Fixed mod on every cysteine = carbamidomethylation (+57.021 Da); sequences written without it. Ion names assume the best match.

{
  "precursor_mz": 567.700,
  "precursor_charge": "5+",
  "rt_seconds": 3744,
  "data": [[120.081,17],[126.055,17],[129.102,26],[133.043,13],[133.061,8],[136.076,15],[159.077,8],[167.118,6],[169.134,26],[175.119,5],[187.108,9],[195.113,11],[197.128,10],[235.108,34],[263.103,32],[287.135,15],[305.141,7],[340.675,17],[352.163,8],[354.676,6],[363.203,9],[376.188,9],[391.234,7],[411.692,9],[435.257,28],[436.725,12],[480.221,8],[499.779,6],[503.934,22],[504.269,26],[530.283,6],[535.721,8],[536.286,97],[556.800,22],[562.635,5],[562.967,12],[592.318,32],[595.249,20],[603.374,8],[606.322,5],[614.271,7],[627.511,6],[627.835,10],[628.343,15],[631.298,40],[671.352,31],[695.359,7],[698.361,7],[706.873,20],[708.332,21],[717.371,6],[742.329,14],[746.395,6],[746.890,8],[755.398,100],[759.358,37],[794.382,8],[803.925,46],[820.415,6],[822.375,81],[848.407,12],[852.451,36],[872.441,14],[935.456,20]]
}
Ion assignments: 175.119 -> y1, 435.257 -> y7++, 499.779 -> y8++, 556.800 -> y9++, 592.318 -> y10++, 627.835 -> y11++, 671.352 -> y12++, 706.873 -> y13++, 755.398 -> y14++, 503.934 -> y14+++, 803.925 -> y15++, 536.286 -> y15+++, 852.451 -> y16++, 352.163 -> b3, 480.221 -> b4, 595.249 -> b5, 708.332 -> b6, 822.375 -> b7, 411.692 -> b7++, 935.456 -> b8, 698.361 -> y13-NH3++, 746.395 -> y14-H2O++, 746.890 -> y14-NH3++, 187.108 -> a2, 794.382 -> a7, 159.077 -> internal-AS, 167.118 -> internal-PP-CO, 169.134 -> internal-PV-CO, 195.113 -> internal-PP, 197.128 -> internal-PV, 363.203 -> internal-PPPA, 391.234 -> internal-PVPP, 504.269 -> y14+++ iso1
Top hit: DVHQDLNIPVPPPASAANEPNAKRQR
Chance of being right: 99%
Modifications: none; Molecular formula: C121H196N40O39; Calculated monoisotopic mass: 2833.4583 Da; Share of listed intensity explained: 64%; Bond coverage: 17 of 25; Organism: Trichoplusia ni; Residues whose order the peaks leave open: D1-H3, P9-V10, P20-Q25

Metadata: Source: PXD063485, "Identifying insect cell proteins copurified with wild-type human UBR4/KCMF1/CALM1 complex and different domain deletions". Sample: Trichoplusia ni. Experimental condition: strain: High Five cells; material: purified recombinant human UBR4/KCMF1/CALM1 complex with copurified insect proteins; extract: HisTrap affinity and size-exclusion purification. Protein digestion was performed with Asp-N. Fragmentation: HCD; instrument: Orbitrap Exploris 480.